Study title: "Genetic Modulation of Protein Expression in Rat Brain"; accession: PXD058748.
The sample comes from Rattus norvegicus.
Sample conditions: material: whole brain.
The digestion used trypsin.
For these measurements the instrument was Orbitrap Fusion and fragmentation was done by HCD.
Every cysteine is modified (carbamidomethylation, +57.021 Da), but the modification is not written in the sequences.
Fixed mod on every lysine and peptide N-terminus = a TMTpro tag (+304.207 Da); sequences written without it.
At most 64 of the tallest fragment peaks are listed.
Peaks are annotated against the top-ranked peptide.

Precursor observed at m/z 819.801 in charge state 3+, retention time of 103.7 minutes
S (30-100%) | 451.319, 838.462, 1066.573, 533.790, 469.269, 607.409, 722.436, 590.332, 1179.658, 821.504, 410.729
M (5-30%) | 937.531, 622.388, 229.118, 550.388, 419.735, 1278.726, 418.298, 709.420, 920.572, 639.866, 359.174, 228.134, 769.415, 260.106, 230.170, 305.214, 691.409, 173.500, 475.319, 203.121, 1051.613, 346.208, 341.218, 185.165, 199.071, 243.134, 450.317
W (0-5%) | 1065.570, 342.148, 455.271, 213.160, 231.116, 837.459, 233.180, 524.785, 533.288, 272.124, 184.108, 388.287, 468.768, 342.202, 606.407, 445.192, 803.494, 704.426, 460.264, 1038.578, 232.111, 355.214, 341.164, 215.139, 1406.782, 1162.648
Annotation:
451.319  y1
550.388  y2
607.409  y3
722.436  y4
821.504  y5
920.572  y6
1051.613  y7
418.298  b1
475.319  b2
622.388  b3
709.420  b4
838.462  b5
937.531  b6
1066.573  b7
1179.658  b8
1278.726  b9
1406.782  b10
704.426  y4-18
803.494  y5-18
1162.648  y8-17
691.409  b4-18
1038.578  a7
185.165  LV-28 internal
203.121  MV-28 internal
213.160  LV internal
215.139  EL-28 internal
228.134  VQ internal
229.118  EV internal
231.116  MV internal
232.111  QM-28 internal
243.134  EL internal
260.106  QM internal
272.124  VDG internal
341.218  LVQ internal
342.202  VEL internal
359.174  VQM internal
445.192  SEVE internal
305.214  cleaved tag
Best hit: LGFSEVELVQMVVDGVK
Match probability: 0.99
Competing matches: none
Formula: C99[13C]14H187N21[15N]4O32S; Monoisotopic mass: 2456.3846 Da; Share of listed intensity explained: 67%; Protein: Creatine kinase B-type (Ckb, P07335); Protein's organism: Rattus norvegicus; Precursor neutral mass: 2456.381 Da